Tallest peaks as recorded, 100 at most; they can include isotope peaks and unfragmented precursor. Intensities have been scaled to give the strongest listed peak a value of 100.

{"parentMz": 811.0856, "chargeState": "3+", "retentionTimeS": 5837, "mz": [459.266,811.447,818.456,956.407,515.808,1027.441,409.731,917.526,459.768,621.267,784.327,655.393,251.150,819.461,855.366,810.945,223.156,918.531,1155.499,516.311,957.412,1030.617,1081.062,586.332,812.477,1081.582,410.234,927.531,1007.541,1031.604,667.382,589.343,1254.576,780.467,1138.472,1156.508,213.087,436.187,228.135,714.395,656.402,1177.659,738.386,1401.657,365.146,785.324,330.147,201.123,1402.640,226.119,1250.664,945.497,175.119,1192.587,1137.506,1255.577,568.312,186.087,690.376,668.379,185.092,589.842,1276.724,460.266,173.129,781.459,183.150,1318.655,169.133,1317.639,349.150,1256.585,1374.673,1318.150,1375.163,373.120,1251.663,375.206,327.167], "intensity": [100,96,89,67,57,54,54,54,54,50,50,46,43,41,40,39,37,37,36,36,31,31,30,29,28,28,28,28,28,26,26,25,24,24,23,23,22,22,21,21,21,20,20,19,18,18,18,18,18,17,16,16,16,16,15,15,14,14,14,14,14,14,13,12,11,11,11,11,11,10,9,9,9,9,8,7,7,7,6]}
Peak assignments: 365.146 y3+; 436.187 y4+; 621.267 y6+; 784.327 y7+; 855.366 y8+; 956.407 y9+; 1027.441 y10+; 1155.499 y11+; 1254.576 y12+; 1401.657 y13+; 251.150 b2+; 655.393 b6+; 818.456 b7+; 409.731 b7++; 917.526 b8+; 459.266 b8++; 1030.617 b9+; 515.808 b9++; 1177.659 b10+; 589.343 b10++; 1137.506 y11-H2O+; 1138.472 y11-NH3+; 223.156 a2+; 186.087 int GQ; 228.135 int VQ; 349.150 int YGQ; 375.206 int FVQ; 568.312 int PPPLY; 667.382 int PPPLYV; 410.234 b7++ isotope; 459.768 b8++ isotope; 460.266 b8++ 2nd isotope; 516.311 b9++ isotope; 589.842 b10++ isotope; 656.402 b6+ isotope; 668.379 int PPPLYV isotope; 785.324 y7+ isotope; 819.461 b7+ isotope; 918.531 b8+ isotope; 957.412 y9+ isotope; 1156.508 y11+ isotope; 1255.577 y12+ isotope; 1256.585 y12+ 2nd isotope
Best match: HLPPPLYVLFVQATAYGQACDK [firm, 99%]
Molecular formula: C114H171N27O30S
Calculated mass: 2430.2406 Da
Backbone bonds with an ion: 14 of 21
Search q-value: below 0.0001
Protein match: THO complex subunit 5 homolog (Thoc5, Q8BKT7)
Residues: 263-284
Taxon: Mus musculus

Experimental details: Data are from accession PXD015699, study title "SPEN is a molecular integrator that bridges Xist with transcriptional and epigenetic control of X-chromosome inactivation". The specimen is from Mus musculus. Sample details: material: nuclear extract; extract: GFP-trap immunoprecipitate. Proteins were cut into peptides with trypsin. Setup: Q Exactive HF-X, HCD.